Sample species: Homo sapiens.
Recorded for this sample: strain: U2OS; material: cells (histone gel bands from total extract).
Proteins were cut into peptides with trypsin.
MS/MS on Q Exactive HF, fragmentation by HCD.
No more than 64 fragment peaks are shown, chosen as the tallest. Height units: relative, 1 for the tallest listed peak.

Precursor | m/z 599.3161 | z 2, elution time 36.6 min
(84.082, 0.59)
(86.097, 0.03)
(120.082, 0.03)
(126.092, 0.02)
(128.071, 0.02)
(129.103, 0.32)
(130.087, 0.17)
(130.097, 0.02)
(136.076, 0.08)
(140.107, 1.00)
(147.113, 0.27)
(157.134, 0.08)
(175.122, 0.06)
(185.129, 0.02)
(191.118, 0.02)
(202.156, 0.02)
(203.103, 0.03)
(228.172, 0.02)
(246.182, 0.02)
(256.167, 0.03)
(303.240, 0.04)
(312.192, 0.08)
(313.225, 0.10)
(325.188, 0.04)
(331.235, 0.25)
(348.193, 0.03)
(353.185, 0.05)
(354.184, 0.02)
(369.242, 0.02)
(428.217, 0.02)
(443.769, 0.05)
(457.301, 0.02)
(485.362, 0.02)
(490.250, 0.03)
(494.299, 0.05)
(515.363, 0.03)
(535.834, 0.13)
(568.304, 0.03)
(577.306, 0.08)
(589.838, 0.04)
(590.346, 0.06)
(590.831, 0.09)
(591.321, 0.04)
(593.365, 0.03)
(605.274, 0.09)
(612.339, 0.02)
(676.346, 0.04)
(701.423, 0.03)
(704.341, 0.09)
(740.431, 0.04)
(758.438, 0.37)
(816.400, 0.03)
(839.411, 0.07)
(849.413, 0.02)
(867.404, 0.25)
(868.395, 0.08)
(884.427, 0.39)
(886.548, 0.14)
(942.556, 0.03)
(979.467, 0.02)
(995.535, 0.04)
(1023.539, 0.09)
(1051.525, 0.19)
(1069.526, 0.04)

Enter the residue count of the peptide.
Residue count: 9.

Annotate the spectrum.
- 147.113: y(1)
- 331.235: y(2)
- 494.299: y(3)
- 593.365: y(4)
- 995.535: y(7)
- 203.103: b(2)
- 490.250: b(4)
- 605.274: b(5)
- 704.341: b(6)
- 867.404: b(7)
- 1051.525: b(8)
- 129.103: y(1)-18
- 130.087: y(1)-17
- 313.225: y(2)-18
- 676.346: a(6)
- 839.411: a(7)
- 1023.539: a(8)
- 84.082: Imm-K-17
- 136.076: Imm-Y

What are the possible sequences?
* TTMRDVYK(prop)K (90%)

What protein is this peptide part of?
Rab GDP dissociation inhibitor beta (GDI2, P50395), residues 166 to 174.

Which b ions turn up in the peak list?
b2, b4, b5, b6, b7 and b8.

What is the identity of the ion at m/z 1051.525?
The ion at m/z 1051.525 is b(8), corresponding to the first 8 residues (TTMRDVYK), charge 1+.

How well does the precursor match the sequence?
The error is -3.9 ppm, given a calculated m/z of 599.3184.